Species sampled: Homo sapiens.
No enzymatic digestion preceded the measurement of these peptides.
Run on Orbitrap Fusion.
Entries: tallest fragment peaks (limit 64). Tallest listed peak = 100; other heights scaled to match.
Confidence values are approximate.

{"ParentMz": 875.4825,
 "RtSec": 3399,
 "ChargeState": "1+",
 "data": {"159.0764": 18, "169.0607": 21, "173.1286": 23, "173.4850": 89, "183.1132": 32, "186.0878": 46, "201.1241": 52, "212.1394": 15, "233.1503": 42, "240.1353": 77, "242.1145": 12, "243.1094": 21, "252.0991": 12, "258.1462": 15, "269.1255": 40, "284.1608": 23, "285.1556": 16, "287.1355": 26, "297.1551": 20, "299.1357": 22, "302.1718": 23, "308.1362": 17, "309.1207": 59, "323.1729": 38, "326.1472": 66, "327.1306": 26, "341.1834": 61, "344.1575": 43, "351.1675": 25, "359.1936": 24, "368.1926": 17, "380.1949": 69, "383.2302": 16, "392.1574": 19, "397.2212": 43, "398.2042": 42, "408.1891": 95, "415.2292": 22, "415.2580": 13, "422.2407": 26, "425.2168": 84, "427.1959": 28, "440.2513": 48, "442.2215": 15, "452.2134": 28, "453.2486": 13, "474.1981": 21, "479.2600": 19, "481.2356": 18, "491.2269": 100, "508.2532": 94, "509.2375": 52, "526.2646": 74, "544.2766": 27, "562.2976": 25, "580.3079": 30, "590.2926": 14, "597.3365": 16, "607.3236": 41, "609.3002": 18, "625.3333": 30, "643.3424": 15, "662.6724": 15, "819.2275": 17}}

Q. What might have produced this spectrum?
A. GQGTVTVTL
How sure: confident, 99%

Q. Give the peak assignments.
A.
b2 186.0878
y2 233.1503
GTV-H2O internal 240.1353
b3 243.1094
GTV internal 258.1462
QGT-H2O internal 269.1255
TVT-H2O internal 284.1608
QGT internal 287.1355
TVT internal 302.1718
b4-H2O 326.1472
b4-NH3 327.1306
b4 344.1575
GTVT internal 359.1936
y4-H2O 415.2580
b5-H2O 425.2168
b6-H2O 526.2646
b6 544.2766
b7-H2O 625.3333
b7 643.3424